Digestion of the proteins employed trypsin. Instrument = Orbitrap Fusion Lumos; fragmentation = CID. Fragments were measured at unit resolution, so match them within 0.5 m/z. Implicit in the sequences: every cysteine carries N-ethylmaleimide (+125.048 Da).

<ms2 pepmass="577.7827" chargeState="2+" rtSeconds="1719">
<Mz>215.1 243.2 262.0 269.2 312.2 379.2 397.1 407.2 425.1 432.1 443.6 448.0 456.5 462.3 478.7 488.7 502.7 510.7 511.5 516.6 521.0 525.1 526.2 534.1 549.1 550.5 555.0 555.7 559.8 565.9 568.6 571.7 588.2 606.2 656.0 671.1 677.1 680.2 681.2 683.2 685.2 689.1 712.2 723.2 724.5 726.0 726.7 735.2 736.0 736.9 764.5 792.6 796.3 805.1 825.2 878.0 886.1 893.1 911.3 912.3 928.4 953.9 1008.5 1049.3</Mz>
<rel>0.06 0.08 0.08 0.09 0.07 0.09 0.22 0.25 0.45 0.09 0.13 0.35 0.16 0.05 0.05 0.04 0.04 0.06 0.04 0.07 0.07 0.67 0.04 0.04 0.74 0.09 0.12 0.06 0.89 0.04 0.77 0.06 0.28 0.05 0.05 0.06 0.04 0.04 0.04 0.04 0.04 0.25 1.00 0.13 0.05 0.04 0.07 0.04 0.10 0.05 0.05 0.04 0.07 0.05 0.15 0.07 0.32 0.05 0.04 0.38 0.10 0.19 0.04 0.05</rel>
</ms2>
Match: ELSLYTGEDK [99%]
Modified residues: none | Neutral mass: 1153.551 Da | Residues whose order the peaks leave open: E1-L2, G7-E8, D9-K10
Identified fragments:
- y2, 262.0
- y4, 448.0
- y5, 549.1
- y6, 712.2
- y7, 825.2
- y8, 912.3
- y8 2+, 456.5
- b2, 243.2
- b5, 606.2
- b4-H2O, 425.1
- b5-H2O, 588.2
- a2, 215.1
- p-H2O 2+, 568.6